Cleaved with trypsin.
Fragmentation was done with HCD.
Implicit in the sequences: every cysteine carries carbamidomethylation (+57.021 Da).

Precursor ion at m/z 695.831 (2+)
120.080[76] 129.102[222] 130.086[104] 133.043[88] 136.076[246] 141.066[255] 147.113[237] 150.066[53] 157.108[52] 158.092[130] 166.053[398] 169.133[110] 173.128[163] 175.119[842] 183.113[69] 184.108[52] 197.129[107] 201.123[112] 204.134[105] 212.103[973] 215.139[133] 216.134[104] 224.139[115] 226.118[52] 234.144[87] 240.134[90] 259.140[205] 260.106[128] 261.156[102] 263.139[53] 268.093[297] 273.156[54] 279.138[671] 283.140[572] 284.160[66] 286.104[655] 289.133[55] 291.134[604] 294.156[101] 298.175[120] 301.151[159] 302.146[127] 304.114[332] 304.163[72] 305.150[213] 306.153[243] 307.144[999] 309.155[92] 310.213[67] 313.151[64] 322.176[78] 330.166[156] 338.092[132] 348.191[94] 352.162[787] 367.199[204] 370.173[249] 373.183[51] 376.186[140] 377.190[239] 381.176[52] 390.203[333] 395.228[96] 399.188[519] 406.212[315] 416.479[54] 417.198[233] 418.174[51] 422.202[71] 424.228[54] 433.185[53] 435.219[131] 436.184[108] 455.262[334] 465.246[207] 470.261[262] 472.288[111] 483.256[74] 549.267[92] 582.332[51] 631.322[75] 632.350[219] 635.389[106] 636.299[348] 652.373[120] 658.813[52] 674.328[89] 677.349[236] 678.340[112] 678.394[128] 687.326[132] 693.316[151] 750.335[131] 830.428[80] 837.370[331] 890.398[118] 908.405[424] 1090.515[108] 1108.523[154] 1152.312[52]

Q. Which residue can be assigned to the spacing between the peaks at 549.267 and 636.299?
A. A difference of 87.032 is observed; it matches serine (S), residue mass 87.032.

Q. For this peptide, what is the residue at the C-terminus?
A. Lysine [K].

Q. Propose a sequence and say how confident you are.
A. [Carbamyl]-PAASIASGGSNSSNK (high)

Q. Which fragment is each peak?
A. y1 = 147.11 | y2 = 261.16 | y3 = 348.19 | y4 = 435.22 | y5 = 549.27 | y6 = 636.30 | y7 = 693.32 | y8 = 750.34 | y9 = 837.37 | y10 = 908.41 | y12 = 1108.52 | b1 = 141.07 | b2 = 212.10 | b3 = 283.14 | b4 = 370.17 | b5 = 483.26 | y1-H2O = 129.10 | y1-NH3 = 130.09 | y10-H2O = 890.40 | y12-H2O = 1090.52 | b4-H2O = 352.16 | b5-H2O = 465.25 | a2 = 184.11 | a5 = 455.26